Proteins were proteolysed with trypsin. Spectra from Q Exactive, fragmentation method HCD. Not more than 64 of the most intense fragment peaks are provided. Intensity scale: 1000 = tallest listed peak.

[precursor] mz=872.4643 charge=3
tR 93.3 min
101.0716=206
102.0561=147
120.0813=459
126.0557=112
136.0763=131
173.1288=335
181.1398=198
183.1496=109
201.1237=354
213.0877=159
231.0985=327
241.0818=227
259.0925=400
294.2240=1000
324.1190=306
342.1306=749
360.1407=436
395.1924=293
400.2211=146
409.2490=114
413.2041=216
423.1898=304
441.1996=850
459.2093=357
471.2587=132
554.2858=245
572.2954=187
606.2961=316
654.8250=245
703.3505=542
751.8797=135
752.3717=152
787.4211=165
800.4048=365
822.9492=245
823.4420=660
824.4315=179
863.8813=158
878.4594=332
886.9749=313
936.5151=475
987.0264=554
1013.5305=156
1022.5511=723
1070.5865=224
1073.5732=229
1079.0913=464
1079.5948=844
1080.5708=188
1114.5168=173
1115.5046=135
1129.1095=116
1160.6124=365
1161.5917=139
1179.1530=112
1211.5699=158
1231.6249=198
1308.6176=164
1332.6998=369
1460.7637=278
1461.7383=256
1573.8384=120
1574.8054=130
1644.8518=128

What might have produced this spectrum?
{"EETVLATVQALQTASHLSQQADLR[Label:13C(6)]": 0.99}

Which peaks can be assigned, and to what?
y1 +R[Label:13C(6)] = 181.1398, y2 +L = 294.2240, y3 +D = 409.2490, y7 = 823.4420, y8 +L = 936.5151, y9 +H = 1073.5732, y10 +S = 1160.6124, y12 +TA = 1332.6998, y13 +Q = 1460.7637, y14 +L = 1573.8384, y14 2+ = 787.4211, y15 +A = 1644.8518, y15 2+ = 822.9492, y16 2+ +Q = 886.9749, y18 2+ +TV = 987.0264, y19 2+ +A = 1022.5511, y20 2+ +L = 1079.0913, y22 2+ +TV = 1179.1530, b2 +EE = 259.0925, b3 +T = 360.1407, b4 +V = 459.2093, b5 +L = 572.2954, b22 2+ = 1161.5917, y16-NH3 2+ = 878.4594, y19-H2O 2+ = 1013.5305, y20-NH3 2+ = 1070.5865, b2-H2O = 241.0818, b3-H2O = 342.1306, b4-H2O = 441.1996, b5-H2O = 554.2858, a1 = 102.0561, a2 = 231.0985, int TV-CO = 173.1288, int TV = 201.1237, int ATVQ = 400.2211, immonium Q = 101.0716, y20 2+ M+1 = 1079.5948

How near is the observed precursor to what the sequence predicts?
That is an error of +2.0 ppm, since the calculated m/z is 872.4625.